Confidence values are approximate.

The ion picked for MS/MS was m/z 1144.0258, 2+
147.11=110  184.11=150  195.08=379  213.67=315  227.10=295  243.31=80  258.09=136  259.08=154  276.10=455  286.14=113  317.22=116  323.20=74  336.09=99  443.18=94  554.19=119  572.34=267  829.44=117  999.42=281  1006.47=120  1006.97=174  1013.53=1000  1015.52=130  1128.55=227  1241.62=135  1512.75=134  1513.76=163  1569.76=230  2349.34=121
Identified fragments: 147.11 -> y1, 317.22 -> y3, 572.34 -> y6, 829.44 -> y8, 1013.53 -> y10, 1128.55 -> y11, 1241.62 -> y12, 1512.75 -> y15, 1569.76 -> y16, 1006.47 -> y20++, 276.10 -> b2, 258.09 -> b2-H2O, 259.08 -> b2-NH3, 227.10 -> internal PE, 1006.97 -> y20++ iso1, 1513.76 -> y15 iso1
Top candidate: QM(ox)PESEGPSSLDPSQEGPTGLK (fairly confident, 90%)
Modified residues: oxidation on M2 | Formula: C94H151N25O39S | Calculated monoisotopic mass: 2286.0322 Da | Protein: Sequestosome-1 (SQSTM1, Q13501) | Protein positions: 357-378 | Observed mass: 2286.037 Da

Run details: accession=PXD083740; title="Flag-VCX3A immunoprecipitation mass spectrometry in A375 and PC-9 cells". Species sampled: Homo sapiens. Conditions of this sample: material: nuclear extract; genotype: doxycycline-inducible 3xFlag-VCX3A; extract: anti-Flag immunoprecipitate. Proteolysis: trypsin. Instrument: Q Exactive HF (fragmentation by HCD).